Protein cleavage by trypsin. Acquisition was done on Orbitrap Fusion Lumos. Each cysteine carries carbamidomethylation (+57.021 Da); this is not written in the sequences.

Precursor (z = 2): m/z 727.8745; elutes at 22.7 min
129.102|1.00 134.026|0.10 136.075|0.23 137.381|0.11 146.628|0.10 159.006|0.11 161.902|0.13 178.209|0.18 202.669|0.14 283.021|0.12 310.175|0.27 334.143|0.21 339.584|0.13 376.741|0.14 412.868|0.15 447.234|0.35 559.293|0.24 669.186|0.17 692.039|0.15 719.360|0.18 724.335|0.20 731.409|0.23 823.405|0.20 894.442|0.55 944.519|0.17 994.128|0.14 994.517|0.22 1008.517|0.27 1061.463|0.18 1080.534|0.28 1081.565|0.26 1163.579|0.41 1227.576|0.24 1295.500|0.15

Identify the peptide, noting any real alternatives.
KVM(ox)SVAVYNHYK
Confidence in the match: 99%

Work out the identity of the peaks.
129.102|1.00[y1-H2O] 134.026|0.10[?] 136.075|0.23[Imm-Y] 137.381|0.11[?] 146.628|0.10[?] 159.006|0.11[?] 161.902|0.13[?] 178.209|0.18[?] 202.669|0.14[?] 283.021|0.12[?] 310.175|0.27[y2] 334.143|0.21[internal-VM(ox)S] 339.584|0.13[?] 376.741|0.14[?] 412.868|0.15[?] 447.234|0.35[y3] 559.293|0.24[?] 669.186|0.17[?] 692.039|0.15[?] 719.360|0.18[p-NH3^2] 724.335|0.20[y5] 731.409|0.23[b7] 823.405|0.20[y6] 894.442|0.55[y7] 944.519|0.17[b9-CH4SO] 994.128|0.14[?] 994.517|0.22[?] 1008.517|0.27[b9] 1061.463|0.18[?] 1080.534|0.28[y9] 1081.565|0.26[?] 1163.579|0.41[y10-CH4SO] 1227.576|0.24[y10] 1295.500|0.15[?]

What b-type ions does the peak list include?
b7 and b9.

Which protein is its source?
ATP-dependent Clp protease ATP-binding subunit ClpX (clpX, A5FJ88), residues 81 to 92.